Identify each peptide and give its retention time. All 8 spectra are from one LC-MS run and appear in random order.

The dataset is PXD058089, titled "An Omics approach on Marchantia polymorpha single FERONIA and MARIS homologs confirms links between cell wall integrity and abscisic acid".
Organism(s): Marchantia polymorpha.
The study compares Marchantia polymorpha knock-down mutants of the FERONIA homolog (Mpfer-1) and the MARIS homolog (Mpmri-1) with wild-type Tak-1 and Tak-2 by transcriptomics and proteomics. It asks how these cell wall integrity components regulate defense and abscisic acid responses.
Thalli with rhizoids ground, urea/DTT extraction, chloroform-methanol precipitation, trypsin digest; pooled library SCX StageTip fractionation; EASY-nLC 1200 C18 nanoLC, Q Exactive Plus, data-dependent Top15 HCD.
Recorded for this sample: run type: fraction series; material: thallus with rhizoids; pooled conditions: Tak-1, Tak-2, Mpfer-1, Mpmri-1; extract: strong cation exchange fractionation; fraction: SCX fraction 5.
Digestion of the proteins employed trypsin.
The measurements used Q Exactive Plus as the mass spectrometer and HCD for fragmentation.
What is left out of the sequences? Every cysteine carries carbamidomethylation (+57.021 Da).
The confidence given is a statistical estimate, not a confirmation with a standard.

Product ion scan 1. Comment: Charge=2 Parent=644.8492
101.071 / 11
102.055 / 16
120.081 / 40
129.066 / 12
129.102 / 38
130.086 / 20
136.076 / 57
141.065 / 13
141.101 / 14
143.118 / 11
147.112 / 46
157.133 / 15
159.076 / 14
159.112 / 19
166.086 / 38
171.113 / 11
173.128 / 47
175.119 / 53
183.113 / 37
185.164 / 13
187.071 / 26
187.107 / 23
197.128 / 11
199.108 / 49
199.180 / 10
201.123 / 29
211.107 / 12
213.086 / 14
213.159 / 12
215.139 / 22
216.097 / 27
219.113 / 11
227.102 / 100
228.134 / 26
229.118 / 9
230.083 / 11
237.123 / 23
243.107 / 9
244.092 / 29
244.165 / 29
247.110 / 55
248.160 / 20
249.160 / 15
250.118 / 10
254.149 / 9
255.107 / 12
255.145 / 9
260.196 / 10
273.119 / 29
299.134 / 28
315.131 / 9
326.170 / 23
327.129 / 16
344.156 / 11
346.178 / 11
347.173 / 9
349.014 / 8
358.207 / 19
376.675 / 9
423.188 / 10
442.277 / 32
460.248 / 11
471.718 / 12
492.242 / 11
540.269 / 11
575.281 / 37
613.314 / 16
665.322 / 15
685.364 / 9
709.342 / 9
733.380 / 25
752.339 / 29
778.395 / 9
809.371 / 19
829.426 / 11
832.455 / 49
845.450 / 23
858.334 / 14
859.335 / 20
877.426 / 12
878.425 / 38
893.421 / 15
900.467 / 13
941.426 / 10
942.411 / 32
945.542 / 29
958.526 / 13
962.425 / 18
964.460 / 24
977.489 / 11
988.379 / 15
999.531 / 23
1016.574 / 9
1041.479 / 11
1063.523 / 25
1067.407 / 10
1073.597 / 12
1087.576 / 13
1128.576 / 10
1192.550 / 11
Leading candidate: TNGAIVEFVNPK (prob. 99%)
Matched peaks: 102.055 [Imm-E] | 120.081 [Imm-F] | 129.102 [y1-H2O+] | 130.086 [y1-NH3+] | 147.112 [y1+] | 216.097 [b2+] | 244.165 [y2+] | 255.107 [b3-H2O+] | 273.119 [b3+] | 327.129 [b4-NH3+] | 344.156 [b4+] | 358.207 [y3+] | 733.380 [y6+] | 832.455 [y7+] | 945.542 [y8+] | 1016.574 [y9+] | 1073.597 [y10+]
Elution time: 68.1 minutes

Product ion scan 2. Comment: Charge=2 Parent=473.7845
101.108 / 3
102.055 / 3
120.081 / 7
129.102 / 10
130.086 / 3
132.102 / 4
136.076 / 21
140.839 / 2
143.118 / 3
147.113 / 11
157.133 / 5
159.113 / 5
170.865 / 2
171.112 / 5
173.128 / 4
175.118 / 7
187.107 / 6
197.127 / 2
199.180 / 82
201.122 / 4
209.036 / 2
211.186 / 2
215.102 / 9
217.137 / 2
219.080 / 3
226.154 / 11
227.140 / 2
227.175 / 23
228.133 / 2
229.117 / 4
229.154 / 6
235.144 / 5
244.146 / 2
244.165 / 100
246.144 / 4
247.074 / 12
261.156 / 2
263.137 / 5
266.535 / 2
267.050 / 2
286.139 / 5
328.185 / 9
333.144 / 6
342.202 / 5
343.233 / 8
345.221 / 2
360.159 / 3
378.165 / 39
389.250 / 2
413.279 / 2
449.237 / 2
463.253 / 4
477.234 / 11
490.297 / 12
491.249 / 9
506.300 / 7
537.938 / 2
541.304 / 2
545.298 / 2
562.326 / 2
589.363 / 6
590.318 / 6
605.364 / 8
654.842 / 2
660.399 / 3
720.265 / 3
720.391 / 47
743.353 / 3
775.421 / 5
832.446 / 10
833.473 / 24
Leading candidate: ILDVYVPK (prob. 99%)
Matched peaks: 101.108 [Imm-K] | 129.102 [y1-H2O+] | 130.086 [y1-NH3+] | 136.076 [Imm-Y] | 147.113 [y1+] | 187.107 [internal DV-CO] | 197.127 [internal VP] | 199.180 [a2+] | 201.122 [internal LD-CO] | 215.102 [internal DV] | 226.154 [y2-H2O+] | 227.140 [y2-NH3+] | 227.175 [b2+] | 229.117 [internal LD] | 235.144 [internal VY-CO] | 244.165 [y2+] | 263.137 [internal VY] | 328.185 [internal LDV] | 342.202 [b3+] | 343.233 [y3+] | 378.165 [internal DVY] | 477.234 [internal DVYV] | 491.249 [internal LDVY] | 506.300 [y4+] | 605.364 [y5+] | 720.391 [y6+] | 833.473 [y7+]
Elution time: 67.3 minutes

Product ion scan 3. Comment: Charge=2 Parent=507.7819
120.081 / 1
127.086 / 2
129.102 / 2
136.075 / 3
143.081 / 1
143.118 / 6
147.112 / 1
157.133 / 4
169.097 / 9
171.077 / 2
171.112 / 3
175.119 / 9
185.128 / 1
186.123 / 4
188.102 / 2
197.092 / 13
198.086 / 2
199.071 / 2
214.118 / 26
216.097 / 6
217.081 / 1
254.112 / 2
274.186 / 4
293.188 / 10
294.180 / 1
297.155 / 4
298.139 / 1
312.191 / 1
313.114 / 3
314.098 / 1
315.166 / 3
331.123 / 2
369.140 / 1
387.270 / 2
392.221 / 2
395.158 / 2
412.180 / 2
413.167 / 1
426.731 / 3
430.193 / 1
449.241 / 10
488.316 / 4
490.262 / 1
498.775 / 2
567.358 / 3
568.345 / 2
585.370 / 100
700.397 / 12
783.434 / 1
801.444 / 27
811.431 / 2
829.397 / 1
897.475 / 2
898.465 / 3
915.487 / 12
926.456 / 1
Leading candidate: VNTDPTIVR (prob. 99%)
Matched peaks: 175.119 [y1+] | 186.123 [a2+] | 188.102 [internal NT-CO] | 197.092 [b2-NH3+] | 198.086 [internal NT-H2O] | 199.071 [internal TD-H2O] | 214.118 [b2+] | 216.097 [internal NT] | 217.081 [internal TD] | 274.186 [y2+] | 293.188 [y5++] | 294.180 [internal PTI-H2O] | 297.155 [b3-H2O+] | 298.139 [b3-NH3+] | 312.191 [internal PTI] | 313.114 [internal NTD-H2O] | 315.166 [b3+] | 331.123 [internal NTD] | 387.270 [y3+] | 392.221 [y7-H2O++] | 412.180 [b4-H2O+] | 413.167 [b4-NH3+] | 430.193 [b4+] | 449.241 [y8-H2O++] | 488.316 [y4+] | 498.775 [precursor-H2O++] | 567.358 [y5-H2O+] | 568.345 [y5-NH3+] | 585.370 [y5+] | 700.397 [y6+] | 783.434 [y7-H2O+] | 801.444 [y7+] | 897.475 [y8-H2O+] | 898.465 [y8-NH3+] | 915.487 [y8+]
Elution time: 36.4 minutes

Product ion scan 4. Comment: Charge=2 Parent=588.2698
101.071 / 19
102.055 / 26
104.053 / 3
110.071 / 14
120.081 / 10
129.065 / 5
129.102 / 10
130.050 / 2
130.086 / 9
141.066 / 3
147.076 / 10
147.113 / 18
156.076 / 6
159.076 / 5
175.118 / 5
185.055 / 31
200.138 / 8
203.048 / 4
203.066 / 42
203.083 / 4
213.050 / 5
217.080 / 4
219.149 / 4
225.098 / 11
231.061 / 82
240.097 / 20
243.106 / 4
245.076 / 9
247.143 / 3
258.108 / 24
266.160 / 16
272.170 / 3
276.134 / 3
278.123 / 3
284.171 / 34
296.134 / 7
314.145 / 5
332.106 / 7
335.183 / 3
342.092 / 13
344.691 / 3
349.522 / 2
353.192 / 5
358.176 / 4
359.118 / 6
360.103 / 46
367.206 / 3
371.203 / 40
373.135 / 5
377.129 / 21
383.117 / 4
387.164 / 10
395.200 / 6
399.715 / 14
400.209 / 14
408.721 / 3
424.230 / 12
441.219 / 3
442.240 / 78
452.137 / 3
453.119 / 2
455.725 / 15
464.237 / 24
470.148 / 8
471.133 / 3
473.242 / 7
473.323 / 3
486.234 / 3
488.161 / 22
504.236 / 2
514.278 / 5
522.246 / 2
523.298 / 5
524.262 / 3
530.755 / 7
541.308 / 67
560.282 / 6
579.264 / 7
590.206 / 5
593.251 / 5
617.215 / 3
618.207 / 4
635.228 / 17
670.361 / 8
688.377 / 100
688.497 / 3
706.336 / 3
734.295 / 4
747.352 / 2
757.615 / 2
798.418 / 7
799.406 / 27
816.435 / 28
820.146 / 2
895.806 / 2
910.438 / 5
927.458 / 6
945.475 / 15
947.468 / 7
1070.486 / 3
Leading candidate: DDEQFVASHK (prob. 99%)
Matched peaks: 101.071 [Imm-Q] | 102.055 [Imm-E] | 110.071 [Imm-H] | 120.081 [Imm-F] | 129.102 [y1-H2O+] | 130.086 [y1-NH3+] | 141.066 [internal AS-H2O] | 147.113 [y1+] | 159.076 [internal AS] | 203.066 [a2+] | 213.050 [b2-H2O+] | 217.080 [internal DE-CO] | 219.149 [internal FV-CO] | 225.098 [internal SH] | 231.061 [b2+] | 240.097 [internal EQ-H2O] | 245.076 [internal DE] | 247.143 [internal FV] | 258.108 [internal EQ] | 266.160 [y2-H2O+] | 276.134 [internal QF] | 278.123 [internal ASH-H2O] | 284.171 [y2+] | 296.134 [internal ASH] | 332.106 [a3+] | 342.092 [b3-H2O+] | 344.691 [y6++] | 353.192 [y3-H2O+] | 360.103 [b3+] | 371.203 [y3+] | 373.135 [internal DEQ] | 395.200 [internal VASH] | 399.715 [y7-H2O++] | 400.209 [y7-NH3++] | 408.721 [y7++] | 424.230 [y4-H2O+] | 442.240 [y4+] | 464.237 [y8-H2O++] | 470.148 [b4-H2O+] | 471.133 [b4-NH3+] | 473.242 [y8++] | 488.161 [b4+] | 522.246 [y9-NH3++] | 523.298 [y5-H2O+] | 530.755 [y9++] | 541.308 [y5+] | 579.264 [precursor-H2O++] | 617.215 [b5-H2O+] | 618.207 [b5-NH3+] | 635.228 [b5+] | 670.361 [y6-H2O+] | 688.377 [y6+] | 734.295 [b6+] | 798.418 [y7-H2O+] | 799.406 [y7-NH3+] | 816.435 [y7+] | 927.458 [y8-H2O+] | 945.475 [y8+]
Elution time: 26.3 minutes

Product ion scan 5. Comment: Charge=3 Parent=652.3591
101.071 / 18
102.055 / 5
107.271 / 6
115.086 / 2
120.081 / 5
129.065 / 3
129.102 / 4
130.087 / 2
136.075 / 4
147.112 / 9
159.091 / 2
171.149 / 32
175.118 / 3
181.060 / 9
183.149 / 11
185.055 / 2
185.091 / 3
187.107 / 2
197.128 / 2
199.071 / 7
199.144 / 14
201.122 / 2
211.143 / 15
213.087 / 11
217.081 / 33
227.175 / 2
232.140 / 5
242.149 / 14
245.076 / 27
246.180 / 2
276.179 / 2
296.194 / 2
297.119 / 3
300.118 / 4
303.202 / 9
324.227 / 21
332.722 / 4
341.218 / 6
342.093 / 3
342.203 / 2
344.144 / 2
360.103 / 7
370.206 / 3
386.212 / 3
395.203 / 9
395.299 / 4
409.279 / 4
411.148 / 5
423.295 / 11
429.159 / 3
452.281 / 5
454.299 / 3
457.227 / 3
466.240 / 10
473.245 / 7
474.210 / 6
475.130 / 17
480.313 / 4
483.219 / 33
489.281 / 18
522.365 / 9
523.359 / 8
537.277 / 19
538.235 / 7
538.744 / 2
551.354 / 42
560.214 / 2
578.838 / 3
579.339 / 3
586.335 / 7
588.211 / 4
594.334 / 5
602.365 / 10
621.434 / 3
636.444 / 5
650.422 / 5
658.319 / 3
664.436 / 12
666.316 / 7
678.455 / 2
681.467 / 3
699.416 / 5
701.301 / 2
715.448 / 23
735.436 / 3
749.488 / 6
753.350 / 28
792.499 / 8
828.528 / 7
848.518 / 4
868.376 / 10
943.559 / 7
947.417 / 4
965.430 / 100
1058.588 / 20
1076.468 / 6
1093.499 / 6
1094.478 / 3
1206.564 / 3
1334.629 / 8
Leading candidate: VVPILVGALQPDSEAAYGR (prob. 99%)
Matched peaks: 101.071 [Imm-Q] | 102.055 [Imm-E] | 136.075 [Imm-Y] | 171.149 [a2+] | 175.118 [y1+] | 199.144 [b2+] | 232.140 [y2+] | 242.149 [internal GAL] | 296.194 [b3+] | 300.118 [internal PDS] | 324.227 [internal PIL] | 341.218 [internal LVGA] | 370.206 [internal GALQ] | 395.203 [y3+] | 409.279 [b4+] | 423.295 [internal VPIL] | 429.159 [internal PDSE] | 466.240 [y4+] | 474.210 [y9-H2O++] | 483.219 [y9++] | 522.365 [b5+] | 537.277 [y5+] | 551.354 [internal PILVGA] | 621.434 [b6+] | 666.316 [y6+] | 678.455 [b7+] | 749.488 [b8+] | 753.350 [y7+] | 868.376 [y8+] | 947.417 [y9-H2O+] | 965.430 [y9+] | 1076.468 [y10-NH3+] | 1093.499 [y10+] | 1206.564 [y11+] | 1334.629 [y13+]
Elution time: 87.1 minutes

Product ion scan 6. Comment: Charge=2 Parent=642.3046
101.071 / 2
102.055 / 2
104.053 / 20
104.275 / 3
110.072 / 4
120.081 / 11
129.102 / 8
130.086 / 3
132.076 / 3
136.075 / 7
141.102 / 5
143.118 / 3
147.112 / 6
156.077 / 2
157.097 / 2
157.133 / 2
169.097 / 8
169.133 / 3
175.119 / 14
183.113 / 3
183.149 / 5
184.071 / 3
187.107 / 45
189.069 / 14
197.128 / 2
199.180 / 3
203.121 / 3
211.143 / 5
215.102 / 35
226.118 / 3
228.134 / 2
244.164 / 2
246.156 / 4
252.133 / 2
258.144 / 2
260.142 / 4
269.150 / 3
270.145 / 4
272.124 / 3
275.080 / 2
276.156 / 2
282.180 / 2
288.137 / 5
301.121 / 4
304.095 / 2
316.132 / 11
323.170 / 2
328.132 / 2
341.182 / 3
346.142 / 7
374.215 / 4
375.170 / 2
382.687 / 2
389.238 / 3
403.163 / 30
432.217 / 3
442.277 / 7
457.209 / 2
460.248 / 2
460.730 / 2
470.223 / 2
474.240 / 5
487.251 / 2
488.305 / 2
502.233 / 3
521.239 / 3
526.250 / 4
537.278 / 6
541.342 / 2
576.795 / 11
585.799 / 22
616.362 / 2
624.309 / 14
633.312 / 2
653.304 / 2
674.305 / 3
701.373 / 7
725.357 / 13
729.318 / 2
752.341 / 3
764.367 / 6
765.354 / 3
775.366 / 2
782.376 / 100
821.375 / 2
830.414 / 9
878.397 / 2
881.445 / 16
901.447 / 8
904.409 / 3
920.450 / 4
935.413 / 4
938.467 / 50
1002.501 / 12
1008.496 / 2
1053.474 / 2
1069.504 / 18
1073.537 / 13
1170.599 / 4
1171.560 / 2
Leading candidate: DVMGVGTSYQAR (prob. 99%)
Matched peaks: 101.071 [Imm-Q] | 104.053 [Imm-M] | 129.102 [internal GV-CO] | 136.075 [Imm-Y] | 157.097 [internal GV] | 175.119 [y1+] | 187.107 [a2+] | 189.069 [internal MG] | 215.102 [b2+] | 246.156 [y2+] | 258.144 [internal VGT] | 288.137 [internal VMG] | 328.132 [b3-H2O+] | 346.142 [b3+] | 374.215 [y3+] | 375.170 [a4+] | 382.687 [y7-H2O++] | 403.163 [b4+] | 432.217 [y8-H2O++] | 460.730 [y9-H2O++] | 474.240 [a5+] | 502.233 [b5+] | 526.250 [y10-H2O++] | 537.278 [y4+] | 624.309 [y5+] | 725.357 [y6+] | 729.318 [b8-H2O+] | 764.367 [y7-H2O+] | 765.354 [y7-NH3+] | 782.376 [y7+] | 881.445 [y8+] | 920.450 [y9-H2O+] | 938.467 [y9+] | 1069.504 [y10+]
Elution time: 52.7 minutes

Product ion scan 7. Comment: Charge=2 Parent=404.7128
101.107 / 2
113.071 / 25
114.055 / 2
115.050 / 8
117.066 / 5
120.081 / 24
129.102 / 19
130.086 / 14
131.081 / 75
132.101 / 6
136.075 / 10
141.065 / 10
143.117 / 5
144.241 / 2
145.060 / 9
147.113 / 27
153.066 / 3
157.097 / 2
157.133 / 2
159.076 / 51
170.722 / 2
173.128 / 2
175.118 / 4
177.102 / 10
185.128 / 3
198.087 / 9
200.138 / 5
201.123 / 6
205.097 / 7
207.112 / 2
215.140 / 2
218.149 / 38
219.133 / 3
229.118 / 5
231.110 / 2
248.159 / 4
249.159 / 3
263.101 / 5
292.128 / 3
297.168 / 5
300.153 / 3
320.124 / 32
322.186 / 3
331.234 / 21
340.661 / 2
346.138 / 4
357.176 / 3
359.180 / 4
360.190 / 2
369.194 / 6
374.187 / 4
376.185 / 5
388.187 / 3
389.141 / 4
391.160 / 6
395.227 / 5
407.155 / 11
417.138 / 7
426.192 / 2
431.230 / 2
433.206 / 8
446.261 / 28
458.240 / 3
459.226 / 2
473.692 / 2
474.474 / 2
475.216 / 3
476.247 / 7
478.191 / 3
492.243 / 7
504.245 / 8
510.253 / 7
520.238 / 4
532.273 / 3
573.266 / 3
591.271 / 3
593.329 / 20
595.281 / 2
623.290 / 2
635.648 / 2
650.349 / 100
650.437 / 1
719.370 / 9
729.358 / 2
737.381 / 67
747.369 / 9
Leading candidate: ASGFDLAK (prob. 99%)
Matched peaks: 101.107 [Imm-K] | 117.066 [internal SG-CO] | 120.081 [Imm-F] | 129.102 [y1-H2O+] | 130.086 [y1-NH3+] | 131.081 [a2+] | 141.065 [b2-H2O+] | 145.060 [internal SG] | 147.113 [y1+] | 157.133 [internal LA-CO] | 159.076 [b2+] | 177.102 [internal GF-CO] | 185.128 [internal LA] | 198.087 [b3-H2O+] | 200.138 [y2-H2O+] | 201.123 [y2-NH3+] | 205.097 [internal GF] | 218.149 [y2+] | 229.118 [internal DL] | 263.101 [internal FD] | 292.128 [internal SGF] | 297.168 [y5++] | 300.153 [internal DLA] | 320.124 [internal GFD] | 331.234 [y3+] | 360.190 [y7-H2O++] | 369.194 [y7++] | 376.185 [internal FDL] | 407.155 [internal SGFD] | 433.206 [internal GFDL] | 446.261 [y4+] | 478.191 [b5+] | 573.266 [b6-H2O+] | 591.271 [b6+] | 593.329 [y5+] | 650.349 [y6+] | 719.370 [y7-H2O+] | 737.381 [y7+]
Elution time: 38.2 minutes

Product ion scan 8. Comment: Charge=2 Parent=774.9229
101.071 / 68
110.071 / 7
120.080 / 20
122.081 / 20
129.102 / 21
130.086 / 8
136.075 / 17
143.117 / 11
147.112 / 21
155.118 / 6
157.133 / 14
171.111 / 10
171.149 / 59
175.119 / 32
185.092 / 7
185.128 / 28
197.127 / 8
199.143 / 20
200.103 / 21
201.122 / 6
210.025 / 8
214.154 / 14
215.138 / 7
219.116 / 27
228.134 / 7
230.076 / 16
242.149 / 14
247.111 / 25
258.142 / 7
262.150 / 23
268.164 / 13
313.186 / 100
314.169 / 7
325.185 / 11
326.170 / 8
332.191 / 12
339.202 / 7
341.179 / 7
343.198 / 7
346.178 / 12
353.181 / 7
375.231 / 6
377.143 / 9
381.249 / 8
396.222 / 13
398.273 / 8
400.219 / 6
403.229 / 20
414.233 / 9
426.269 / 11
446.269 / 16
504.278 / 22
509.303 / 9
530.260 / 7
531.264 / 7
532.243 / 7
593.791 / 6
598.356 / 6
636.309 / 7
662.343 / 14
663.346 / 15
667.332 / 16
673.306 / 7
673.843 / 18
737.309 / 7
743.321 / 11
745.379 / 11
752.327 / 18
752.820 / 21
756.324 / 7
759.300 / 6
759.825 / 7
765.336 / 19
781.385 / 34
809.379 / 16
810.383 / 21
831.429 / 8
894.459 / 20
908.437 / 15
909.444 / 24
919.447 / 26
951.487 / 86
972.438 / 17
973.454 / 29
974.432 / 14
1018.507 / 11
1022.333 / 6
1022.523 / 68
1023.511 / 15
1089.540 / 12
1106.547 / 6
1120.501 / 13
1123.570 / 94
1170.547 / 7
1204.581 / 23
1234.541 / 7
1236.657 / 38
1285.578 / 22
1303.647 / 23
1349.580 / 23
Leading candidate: IAQLTAGINYTAGQK (prob. 99%)
Matched peaks: 101.071 [Imm-Q] | 129.102 [y1-H2O+] | 130.086 [y1-NH3+] | 136.075 [Imm-Y] | 147.112 [y1+] | 157.133 [a2+] | 185.128 [b2+] | 242.149 [internal AGI] | 258.142 [y2-NH3+] | 313.186 [b3+] | 325.185 [internal QLT-H2O] | 332.191 [y3+] | 343.198 [internal QLT] | 398.273 [a4+] | 403.229 [y4+] | 414.233 [internal AQLT] | 426.269 [b4+] | 504.278 [y5+] | 509.303 [b5-H2O+] | 598.356 [b6+] | 667.332 [y6+] | 781.385 [y7+] | 894.459 [y8+] | 951.487 [y9+] | 1022.523 [y10+] | 1106.547 [y11-NH3+] | 1123.570 [y11+] | 1236.657 [y12+]
Apparently also in the isolation window: VVDNFYM[Oxidation]TDAISR, 2+, precursor 773.86. Ions: 175.119 [y1+] | 199.143 [b2+] | 262.150 [y2+] | 314.169 [b3+] | 375.231 [y3+] | 446.269 [y4+] | 662.343 [y6+] | 809.379 [y7+] | 972.438 [y8+] | 1285.578 [b11+]
Elution time: 65.1 minutes